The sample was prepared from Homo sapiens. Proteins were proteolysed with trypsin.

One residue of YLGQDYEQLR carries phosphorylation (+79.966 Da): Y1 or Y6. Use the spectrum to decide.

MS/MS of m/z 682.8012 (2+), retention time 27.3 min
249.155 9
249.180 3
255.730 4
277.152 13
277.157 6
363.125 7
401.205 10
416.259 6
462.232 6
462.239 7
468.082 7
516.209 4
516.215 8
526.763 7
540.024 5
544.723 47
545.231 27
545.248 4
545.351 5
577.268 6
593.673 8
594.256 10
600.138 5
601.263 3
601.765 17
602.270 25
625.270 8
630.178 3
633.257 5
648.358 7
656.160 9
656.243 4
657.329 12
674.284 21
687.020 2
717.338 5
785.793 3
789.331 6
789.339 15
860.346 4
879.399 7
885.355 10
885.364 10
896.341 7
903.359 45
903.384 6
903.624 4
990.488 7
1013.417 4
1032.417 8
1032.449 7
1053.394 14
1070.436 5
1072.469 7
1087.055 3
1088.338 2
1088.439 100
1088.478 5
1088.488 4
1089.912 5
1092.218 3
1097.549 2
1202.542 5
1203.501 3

The modification must be on Y6, not on Y1, to fit y8²⁺ at 544.723, y6 at 903.359 and y8 at 1088.439. Y6 bears the modification, and the peptide is YLGQDY(ph)EQLR.

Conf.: secure
Ions assigned: 416.259 y3; 903.359 y6; 516.215 y7²⁺; 1088.439 y8; 544.723 y8²⁺; 601.263 y9²⁺; 277.157 b2; 462.232 b4; 577.268 b5; 885.355 y6-H2O; 1013.417 y7-H2O; 1070.436 y8-H2O; 249.155 a2; 674.284 p-NH3²⁺